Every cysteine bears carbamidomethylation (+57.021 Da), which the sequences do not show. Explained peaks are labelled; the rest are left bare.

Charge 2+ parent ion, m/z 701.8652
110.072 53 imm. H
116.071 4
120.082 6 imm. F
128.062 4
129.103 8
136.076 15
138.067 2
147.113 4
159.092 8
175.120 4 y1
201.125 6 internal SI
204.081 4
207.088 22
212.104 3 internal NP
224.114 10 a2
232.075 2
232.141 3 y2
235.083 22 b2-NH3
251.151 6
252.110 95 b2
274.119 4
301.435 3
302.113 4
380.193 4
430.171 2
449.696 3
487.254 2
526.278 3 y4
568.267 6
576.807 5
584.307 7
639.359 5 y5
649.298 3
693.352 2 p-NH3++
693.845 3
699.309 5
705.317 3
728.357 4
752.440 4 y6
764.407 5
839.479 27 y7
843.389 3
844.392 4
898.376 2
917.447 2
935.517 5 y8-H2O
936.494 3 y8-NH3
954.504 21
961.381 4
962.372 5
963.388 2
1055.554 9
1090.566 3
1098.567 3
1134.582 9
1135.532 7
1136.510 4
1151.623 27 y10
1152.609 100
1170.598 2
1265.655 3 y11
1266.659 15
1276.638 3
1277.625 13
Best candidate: HNPTNSILFFGR (99%)
PTMs: none | Chemical formula: C64H95N19O17 | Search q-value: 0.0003 | Measured neutral mass: 1401.716 Da | Order not fixed by the main ion series: P3-N5

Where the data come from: The sample was prepared from Danio rerio. The sample: material: gastrointestinal tract. Proteins were cut into peptides with trypsin. The fragmentation method was HCD, and the measurements were made on Q Exactive HF.